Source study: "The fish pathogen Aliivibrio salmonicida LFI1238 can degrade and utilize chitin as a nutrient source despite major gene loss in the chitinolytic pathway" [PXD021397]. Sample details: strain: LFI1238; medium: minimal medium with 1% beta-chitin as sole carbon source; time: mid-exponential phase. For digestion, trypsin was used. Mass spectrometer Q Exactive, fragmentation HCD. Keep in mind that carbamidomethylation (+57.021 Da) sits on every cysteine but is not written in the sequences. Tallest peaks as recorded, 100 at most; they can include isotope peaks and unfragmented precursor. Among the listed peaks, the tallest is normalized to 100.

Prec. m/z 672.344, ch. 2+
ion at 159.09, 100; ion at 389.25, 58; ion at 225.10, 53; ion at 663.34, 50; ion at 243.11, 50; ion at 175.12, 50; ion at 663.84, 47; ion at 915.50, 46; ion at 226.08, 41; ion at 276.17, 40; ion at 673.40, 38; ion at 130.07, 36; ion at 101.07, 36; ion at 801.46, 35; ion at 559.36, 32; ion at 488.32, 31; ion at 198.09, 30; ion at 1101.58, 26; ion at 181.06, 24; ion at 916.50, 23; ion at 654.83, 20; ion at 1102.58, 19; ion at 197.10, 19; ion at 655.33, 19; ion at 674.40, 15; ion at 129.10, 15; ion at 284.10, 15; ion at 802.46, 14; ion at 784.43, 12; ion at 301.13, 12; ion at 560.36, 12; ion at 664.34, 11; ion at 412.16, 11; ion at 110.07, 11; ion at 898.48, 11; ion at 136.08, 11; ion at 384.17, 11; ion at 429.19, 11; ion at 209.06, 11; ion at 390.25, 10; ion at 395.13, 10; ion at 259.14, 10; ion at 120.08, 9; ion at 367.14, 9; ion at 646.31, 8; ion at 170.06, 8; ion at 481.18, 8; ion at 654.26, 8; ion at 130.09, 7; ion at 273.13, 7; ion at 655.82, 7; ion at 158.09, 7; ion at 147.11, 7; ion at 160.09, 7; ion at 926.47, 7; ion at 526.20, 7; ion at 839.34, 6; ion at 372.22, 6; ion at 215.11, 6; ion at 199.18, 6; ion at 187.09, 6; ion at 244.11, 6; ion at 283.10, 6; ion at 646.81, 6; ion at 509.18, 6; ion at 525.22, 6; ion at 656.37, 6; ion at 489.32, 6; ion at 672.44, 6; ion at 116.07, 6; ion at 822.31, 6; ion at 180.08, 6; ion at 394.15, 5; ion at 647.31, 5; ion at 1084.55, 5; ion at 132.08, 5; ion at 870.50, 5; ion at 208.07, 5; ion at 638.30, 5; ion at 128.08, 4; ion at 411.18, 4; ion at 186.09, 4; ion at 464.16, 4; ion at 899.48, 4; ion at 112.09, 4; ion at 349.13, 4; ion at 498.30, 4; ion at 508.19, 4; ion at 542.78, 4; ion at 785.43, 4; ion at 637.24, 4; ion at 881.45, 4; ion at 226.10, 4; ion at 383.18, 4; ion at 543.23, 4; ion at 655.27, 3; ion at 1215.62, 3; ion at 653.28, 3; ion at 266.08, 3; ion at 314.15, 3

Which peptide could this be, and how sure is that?
QNWNQNAVLTR
Match confidence: almost certain, 99%

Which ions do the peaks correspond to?
W immonium = 159.09; y3 = 389.25; b2-H2O = 225.10; p-H2O²⁺ = 663.34; b2 = 243.11; y1 = 175.12; p-H2O²⁺ isotope = 663.84; y8 = 915.50; b2-NH3 = 226.08; y2 = 276.17; a1 = 101.07; y7 = 801.46; y5 = 559.36; y4 = 488.32; y9 = 1101.58; y8 isotope = 916.50; y9 isotope = 1102.58; y7 isotope = 802.46; y7-NH3 = 784.43; int(NW) = 301.13; y5 isotope = 560.36; p-H2O²⁺ 2nd isotope = 664.34; b3-NH3 = 412.16; y8-NH3 = 898.48; b3 = 429.19; y3 isotope = 390.25; y2-NH3 = 259.14; b5-NH3 = 654.26; int(NW-CO) = 273.13; y1-NH3 = 158.09; W immonium isotope = 160.09; b4-NH3 = 526.20; b7-NH3 = 839.34; y3-NH3 = 372.22; a2 = 215.11; b2 isotope = 244.11; b4-H2O = 525.22; y6-NH3 = 656.37; y4 isotope = 489.32; y9-NH3 = 1084.55; b3-H2O = 411.18; int(NA) = 186.09; y8-NH3 isotope = 899.48; R-NH3 immonium = 112.09; y9-NH3²⁺ = 542.78; y7-NH3 isotope = 785.43; b2-H2O isotope = 226.10; b4 = 543.23; b5-NH3 isotope = 655.27; y10 = 1215.62; b5-H2O = 653.28; int(QNA) = 314.15